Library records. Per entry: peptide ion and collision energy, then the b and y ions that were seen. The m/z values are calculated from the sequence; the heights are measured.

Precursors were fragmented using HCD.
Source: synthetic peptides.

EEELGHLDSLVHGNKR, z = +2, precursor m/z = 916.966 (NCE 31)
175.119 (int. 60) "y1" / 259.092 (int. 18) "b2" / 303.214 (int. 19) "y2" / 388.135 (int. 29) "b3" / 474.278 (int. 43) "y4" / 611.337 (int. 96) "y5" / 638.349 (int. 75) "y11++" / 666.860 (int. 51) "y12++" /
695.299 (int. 34) "b6" / 710.406 (int. 25) "y6" / 723.402 (int. 51) "y13++" / 787.924 (int. 26) "y14++" / 808.384 (int. 22) "b7" / 852.445 (int. 35) "y15++" / 910.522 (int. 77) "y8" / 923.411 (int. 29) "b8" /
1025.549 (int. 91) "y9" / 1138.633 (int. 100) "y10" / 1275.692 (int. 18) "y11" / 1332.713 (int. 49) "y12"

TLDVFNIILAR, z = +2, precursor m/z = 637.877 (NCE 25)
175.119 (int. 5) "y1" / 215.139 (int. 55) "b2" / 246.156 (int. 12) "y2" / 330.166 (int. 68) "b3" / 359.240 (int. 18) "y3" / 423.763 (int. 3) "y7++" / 429.234 (int. 21) "b4" / 472.324 (int. 32) "y4" /
530.811 (int. 2) "y9++" / 576.303 (int. 6) "b5" / 585.408 (int. 14) "y5" / 587.353 (int. 4) "y10++" / 690.346 (int. 3) "b6" / 699.451 (int. 41) "y6" / 803.430 (int. 6) "b7" / 846.520 (int. 87) "y7" /
916.514 (int. 2) "b8" / 945.588 (int. 24) "y8" / 1060.615 (int. 100) "y9"

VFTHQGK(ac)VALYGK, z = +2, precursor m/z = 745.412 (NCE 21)
147.113 (int. 11) "y1" / 204.134 (int. 28) "y2" / 367.198 (int. 43) "y3" / 480.282 (int. 10) "y4" / 485.251 (int. 13) "b4" / 551.319 (int. 14) "y5" / 571.819 (int. 60) "y10++" / 613.309 (int. 37) "b5" /
622.343 (int. 100) "y11++" / 650.387 (int. 9) "y6" / 695.878 (int. 13) "y12++" / 877.514 (int. 35) "y8" / 939.505 (int. 16) "b8" / 1005.573 (int. 32) "y9" / 1010.542 (int. 9) "b9" / 1123.626 (int. 54) "b10" /
1243.679 (int. 14) "y11" / 1286.689 (int. 31) "b11"

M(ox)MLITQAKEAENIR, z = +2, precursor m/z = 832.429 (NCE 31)
175.119 (int. 15) "y1" / 279.083 (int. 72) "b2" / 288.203 (int. 3) "y2" / 392.167 (int. 99) "b3" / 402.246 (int. 13) "y3" / 505.251 (int. 9) "b4" / 529.783 (int. 3) "y9++" / 531.289 (int. 8) "y4" /
580.307 (int. 14) "y10++" / 602.326 (int. 22) "y5" / 606.299 (int. 2) "b5" / 636.849 (int. 16) "y11++" / 693.391 (int. 21) "y12++" / 731.368 (int. 29) "y6" / 758.911 (int. 6) "y13++" / 805.395 (int. 4) "b7" /
859.463 (int. 37) "y7" / 930.500 (int. 50) "y8" / 1058.559 (int. 37) "y9" / 1159.607 (int. 100) "y10" / 1272.691 (int. 44) "y11" / 1385.775 (int. 14) "y12"

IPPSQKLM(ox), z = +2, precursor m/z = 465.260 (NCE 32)
166.053 (int. 15) "y1" / 211.144 (int. 13) "b2" / 279.137 (int. 4) "y2" / 360.191 (int. 27) "y6++" / 407.232 (int. 7) "y3" / 408.718 (int. 100) "y7++" / 535.291 (int. 5) "y4" / 622.323 (int. 12) "y5" /
651.382 (int. 3) "b6" / 719.376 (int. 69) "y6" / 816.428 (int. 5) "y7"